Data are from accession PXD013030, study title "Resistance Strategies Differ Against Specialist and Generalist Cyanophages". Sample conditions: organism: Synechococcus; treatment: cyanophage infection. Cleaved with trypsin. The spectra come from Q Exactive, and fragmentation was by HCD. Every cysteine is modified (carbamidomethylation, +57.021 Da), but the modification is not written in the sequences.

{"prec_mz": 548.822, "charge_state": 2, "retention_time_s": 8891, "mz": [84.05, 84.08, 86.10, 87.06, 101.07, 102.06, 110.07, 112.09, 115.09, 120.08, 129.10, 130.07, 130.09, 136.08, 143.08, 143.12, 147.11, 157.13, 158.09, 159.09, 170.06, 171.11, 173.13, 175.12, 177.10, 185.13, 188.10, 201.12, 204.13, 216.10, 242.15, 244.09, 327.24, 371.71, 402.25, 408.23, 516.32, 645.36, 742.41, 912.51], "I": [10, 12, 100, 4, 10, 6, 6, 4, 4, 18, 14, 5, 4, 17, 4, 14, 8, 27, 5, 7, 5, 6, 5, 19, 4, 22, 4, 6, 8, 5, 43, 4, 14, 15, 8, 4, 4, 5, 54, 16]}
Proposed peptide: ALGLPEEIVR
Certainty: 0.99
Alternative assignments: none close
Modifications: none; Molecular formula: C49H85N13O15; Calculated monoisotopic mass: 1095.6288 Da; Share of listed intensity explained: 66%
Identified fragments: 175.12 = y1; 516.32 = y4; 645.36 = y5; 742.41 = y6; 371.71 = y6^2; 912.51 = y8; 185.13 = b2; 242.15 = b3; 158.09 = y1-NH3; 157.13 = a2; 143.12 = internal LG-CO; 171.11 = internal LG; 84.05 = immonium E-H2O; 86.10 = immonium L/I; 102.06 = immonium E; 112.09 = immonium R-NH3